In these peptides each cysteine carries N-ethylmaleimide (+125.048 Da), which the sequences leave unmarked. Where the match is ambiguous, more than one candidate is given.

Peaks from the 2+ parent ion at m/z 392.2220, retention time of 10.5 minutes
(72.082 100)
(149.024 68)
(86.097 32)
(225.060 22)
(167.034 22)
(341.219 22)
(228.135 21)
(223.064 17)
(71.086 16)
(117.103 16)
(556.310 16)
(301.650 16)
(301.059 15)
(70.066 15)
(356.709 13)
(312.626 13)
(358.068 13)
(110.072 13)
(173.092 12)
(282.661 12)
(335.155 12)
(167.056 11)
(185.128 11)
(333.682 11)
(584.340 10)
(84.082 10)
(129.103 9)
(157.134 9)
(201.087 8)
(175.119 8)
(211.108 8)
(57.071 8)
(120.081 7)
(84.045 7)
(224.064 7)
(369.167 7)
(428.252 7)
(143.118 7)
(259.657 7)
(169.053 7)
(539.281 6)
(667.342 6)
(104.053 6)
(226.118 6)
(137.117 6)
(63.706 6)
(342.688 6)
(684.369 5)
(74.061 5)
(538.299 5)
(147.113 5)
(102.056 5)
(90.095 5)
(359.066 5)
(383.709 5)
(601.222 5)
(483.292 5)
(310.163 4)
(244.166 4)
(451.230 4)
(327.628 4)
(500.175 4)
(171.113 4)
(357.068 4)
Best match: VQQSPPK, 99%
Formula: C34H58N10O11; Precursor error: +1.0 ppm; Backbone bonds with an ion: 6 of 6; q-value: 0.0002; Source protein: Phosphoacetylglucosamine mutase (nst, Q9VTZ4); Measured neutral mass: 782.429 Da
Peak annotations:
(72.082 100) (imm V)
(149.024 68) (?)
(86.097 32) (?)
(225.060 22) (?)
(167.034 22) (?)
(341.219 22) (y3)
(228.135 21) (b2)
(223.064 17) (?)
(71.086 16) (?)
(117.103 16) (?)
(556.310 16) (y5)
(301.650 16) (?)
(301.059 15) (?)
(70.066 15) (imm P)
(356.709 13) (?)
(312.626 13) (?)
(358.068 13) (?)
(110.072 13) (?)
(173.092 12) (?)
(282.661 12) (?)
(335.155 12) (?)
(167.056 11) (?)
(185.128 11) (?)
(333.682 11) (y6-H2O++)
(584.340 10) (?)
(84.082 10) (imm K-NH3)
(129.103 9) (y1-H2O)
(157.134 9) (?)
(201.087 8) (?)
(175.119 8) (?)
(211.108 8) (b2-NH3)
(57.071 8) (?)
(120.081 7) (?)
(84.045 7) (imm Q-NH3)
(224.064 7) (?)
(369.167 7) (?)
(428.252 7) (y4)
(143.118 7) (?)
(259.657 7) (?)
(169.053 7) (?)
(539.281 6) (y5-NH3)
(667.342 6) (y6-NH3)
(104.053 6) (?)
(226.118 6) (?)
(137.117 6) (?)
(63.706 6) (?)
(342.688 6) (y6++)
(684.369 5) (y6)
(74.061 5) (?)
(538.299 5) (y5-H2O)
(147.113 5) (y1)
(102.056 5) (?)
(90.095 5) (?)
(359.066 5) (?)
(383.709 5) (precursor-NH3++)
(601.222 5) (?)
(483.292 5) (?)
(310.163 4) (?)
(244.166 4) (y2)
(451.230 4) (?)
(327.628 4) (?)
(500.175 4) (?)
(171.113 4) (?)
(357.068 4) (?)

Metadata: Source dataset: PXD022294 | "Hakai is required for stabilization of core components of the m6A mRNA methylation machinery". Taxon: Drosophila melanogaster. Recorded for this sample: strain: S2R+; material: cells; silac mix: Hakai knockdown (heavy) vs lacZ control knockdown (light), forward. Proteins were subjected to digestion with trypsin. Recorded with HCD fragmentation (instrument: Q Exactive Plus).